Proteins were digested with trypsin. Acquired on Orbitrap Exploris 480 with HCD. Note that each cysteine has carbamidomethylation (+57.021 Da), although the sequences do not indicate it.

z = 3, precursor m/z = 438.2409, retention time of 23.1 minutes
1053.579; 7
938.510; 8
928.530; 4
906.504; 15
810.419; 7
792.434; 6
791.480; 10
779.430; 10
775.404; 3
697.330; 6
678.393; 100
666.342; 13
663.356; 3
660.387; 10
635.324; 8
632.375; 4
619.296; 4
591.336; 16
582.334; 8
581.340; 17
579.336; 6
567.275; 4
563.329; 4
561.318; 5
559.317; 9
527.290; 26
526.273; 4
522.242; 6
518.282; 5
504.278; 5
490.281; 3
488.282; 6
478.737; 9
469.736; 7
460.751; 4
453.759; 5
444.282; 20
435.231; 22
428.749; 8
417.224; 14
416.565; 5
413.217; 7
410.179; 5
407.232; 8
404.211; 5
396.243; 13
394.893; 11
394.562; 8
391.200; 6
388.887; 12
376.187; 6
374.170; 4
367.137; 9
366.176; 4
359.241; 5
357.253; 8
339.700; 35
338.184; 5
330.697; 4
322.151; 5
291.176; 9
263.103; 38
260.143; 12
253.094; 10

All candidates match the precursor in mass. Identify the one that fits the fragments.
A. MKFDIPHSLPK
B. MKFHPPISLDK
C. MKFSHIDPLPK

MKFDIPHSLPK, choice A.

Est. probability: 0.99
Peak identities: 260.143 -> b2 | 263.103 -> internal FD | 291.176 -> y5(2+) | 322.151 -> internal PHS | 330.697 -> y6-H2O(2+) | 338.184 -> internal HSL | 339.700 -> y6(2+) | 357.253 -> y3 | 376.187 -> internal FDI | 391.200 -> internal KFD | 394.562 -> y10(3+) | 394.893 -> y10(3+) M+1 | 396.243 -> y7(2+) | 444.282 -> y4 | 453.759 -> y8(2+) | 469.736 -> b8-H2O(2+) | 478.737 -> b8(2+) | 518.282 -> y9-H2O(2+) | 522.242 -> b4 | 526.273 -> b9-H2O(2+) | 527.290 -> y9(2+) | 563.329 -> y5-H2O | 581.340 -> y5 | 582.334 -> y10-H2O(2+) | 591.336 -> y10(2+) | 635.324 -> b5 | 660.387 -> y6-H2O | 678.393 -> y6 | 791.480 -> y7 | 906.504 -> y8 | 1053.579 -> y9